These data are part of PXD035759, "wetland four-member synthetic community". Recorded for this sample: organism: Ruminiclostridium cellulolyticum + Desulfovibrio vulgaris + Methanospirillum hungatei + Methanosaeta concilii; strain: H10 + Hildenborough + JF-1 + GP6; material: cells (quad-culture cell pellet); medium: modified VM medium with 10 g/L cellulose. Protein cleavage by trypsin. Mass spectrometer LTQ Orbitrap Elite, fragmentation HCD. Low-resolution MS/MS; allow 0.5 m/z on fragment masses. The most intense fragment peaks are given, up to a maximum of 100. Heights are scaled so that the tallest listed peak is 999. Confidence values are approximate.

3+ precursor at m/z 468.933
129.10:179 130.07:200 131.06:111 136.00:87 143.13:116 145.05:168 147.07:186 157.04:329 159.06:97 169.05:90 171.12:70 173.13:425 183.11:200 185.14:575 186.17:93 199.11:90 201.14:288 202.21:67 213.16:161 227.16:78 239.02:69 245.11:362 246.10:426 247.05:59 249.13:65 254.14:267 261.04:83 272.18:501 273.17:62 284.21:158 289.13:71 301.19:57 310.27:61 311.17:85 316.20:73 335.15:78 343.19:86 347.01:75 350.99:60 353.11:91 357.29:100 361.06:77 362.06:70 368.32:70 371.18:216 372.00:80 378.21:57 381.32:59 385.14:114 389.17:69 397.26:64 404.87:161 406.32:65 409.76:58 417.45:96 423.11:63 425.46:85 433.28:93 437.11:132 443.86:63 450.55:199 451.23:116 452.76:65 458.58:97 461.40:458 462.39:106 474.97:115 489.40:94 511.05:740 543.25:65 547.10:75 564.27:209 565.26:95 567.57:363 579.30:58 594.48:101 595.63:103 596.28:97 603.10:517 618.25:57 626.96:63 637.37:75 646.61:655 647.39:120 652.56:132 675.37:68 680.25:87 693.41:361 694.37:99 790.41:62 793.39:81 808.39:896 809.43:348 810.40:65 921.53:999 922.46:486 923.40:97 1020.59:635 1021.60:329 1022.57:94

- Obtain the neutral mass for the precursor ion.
  Evaluating 3 × (m/z − 1.00728) gives 1403.777 Da.

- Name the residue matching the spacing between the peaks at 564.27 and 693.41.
  Spacing 129.14 -> glutamate (E), residue mass 129.04.

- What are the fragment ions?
  - 147.07: y1
- 261.04: y3
- 564.27: y5
- 693.41: y6
- 808.39: y7
- 404.87: y7^2
- 921.53: y8
- 461.40: y8^2
- 1020.59: y9
- 511.05: y9^2
- 567.57: y10^2
- 603.10: y11^2
- 646.61: y12^2
- 201.14: b2
- 272.18: b3
- 129.10: y1-H2O
- 130.07: y1-NH3
- 675.37: y6-H2O
- 790.41: y7-H2O
- 637.37: y12-H2O^2
- 183.11: b2-H2O
- 254.14: b3-H2O
- 173.13: a2
- 565.26: y5 13C
- 694.37: y6 13C
- 809.43: y7 13C
- 922.46: y8 13C
- 1021.60: y9 13C

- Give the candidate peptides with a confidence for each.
  * ISAIVLDEFRGGK (0.99)